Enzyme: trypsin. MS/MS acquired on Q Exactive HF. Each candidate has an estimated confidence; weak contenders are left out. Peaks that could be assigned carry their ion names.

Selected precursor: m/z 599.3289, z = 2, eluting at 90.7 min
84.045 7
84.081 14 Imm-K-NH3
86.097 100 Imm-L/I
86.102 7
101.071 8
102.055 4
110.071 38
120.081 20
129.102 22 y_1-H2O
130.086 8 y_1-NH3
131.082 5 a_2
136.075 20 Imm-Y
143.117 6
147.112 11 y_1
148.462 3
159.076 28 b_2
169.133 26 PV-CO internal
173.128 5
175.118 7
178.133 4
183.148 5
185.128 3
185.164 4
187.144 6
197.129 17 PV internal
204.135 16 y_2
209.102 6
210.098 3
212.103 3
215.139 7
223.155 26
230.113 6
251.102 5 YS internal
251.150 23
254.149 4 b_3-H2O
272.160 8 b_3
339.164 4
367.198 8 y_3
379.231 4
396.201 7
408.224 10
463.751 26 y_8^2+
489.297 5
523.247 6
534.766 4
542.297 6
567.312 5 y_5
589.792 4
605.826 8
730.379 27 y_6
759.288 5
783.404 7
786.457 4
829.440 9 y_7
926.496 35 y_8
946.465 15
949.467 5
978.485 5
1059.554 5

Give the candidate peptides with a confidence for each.
1. TGLPVYSLYGK (prob. 99%)